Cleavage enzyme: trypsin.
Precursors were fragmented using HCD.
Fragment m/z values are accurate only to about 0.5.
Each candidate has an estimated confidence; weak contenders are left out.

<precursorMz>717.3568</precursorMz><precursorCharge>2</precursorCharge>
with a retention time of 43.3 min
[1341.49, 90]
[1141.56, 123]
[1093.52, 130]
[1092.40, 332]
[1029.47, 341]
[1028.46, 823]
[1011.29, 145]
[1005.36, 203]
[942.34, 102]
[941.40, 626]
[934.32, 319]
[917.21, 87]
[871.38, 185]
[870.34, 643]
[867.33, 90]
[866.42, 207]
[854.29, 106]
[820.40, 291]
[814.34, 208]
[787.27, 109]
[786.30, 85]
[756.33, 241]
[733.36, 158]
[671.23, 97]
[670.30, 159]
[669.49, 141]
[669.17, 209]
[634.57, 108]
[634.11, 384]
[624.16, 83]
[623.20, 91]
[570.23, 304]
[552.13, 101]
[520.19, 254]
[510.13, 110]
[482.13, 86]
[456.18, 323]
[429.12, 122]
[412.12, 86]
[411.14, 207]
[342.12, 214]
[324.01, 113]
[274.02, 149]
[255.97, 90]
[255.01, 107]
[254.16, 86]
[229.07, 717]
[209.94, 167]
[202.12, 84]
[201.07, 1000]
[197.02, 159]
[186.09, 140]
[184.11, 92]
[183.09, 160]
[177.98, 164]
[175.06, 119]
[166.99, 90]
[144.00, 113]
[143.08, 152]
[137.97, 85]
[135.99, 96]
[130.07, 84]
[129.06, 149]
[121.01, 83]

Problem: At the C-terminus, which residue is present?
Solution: That is arginine (R).

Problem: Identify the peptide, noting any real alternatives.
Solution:
1. DLLSANSVNPM[Oxidation]TR, probability 99%

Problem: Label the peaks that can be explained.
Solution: 175.06 y1 | 201.07 a2 | 229.07 b2 | 324.01 b3-H2O | 342.12 b3 | 411.14 b4-H2O | 429.12 b4 | 482.13 b5-H2O | 520.19 y4 | 634.11 y5 | 733.36 y6 | 820.40 y7 | 934.32 y8 | 1005.36 y9 | 1011.29 b10 | 1092.40 y10 | 1093.52 y10 M+1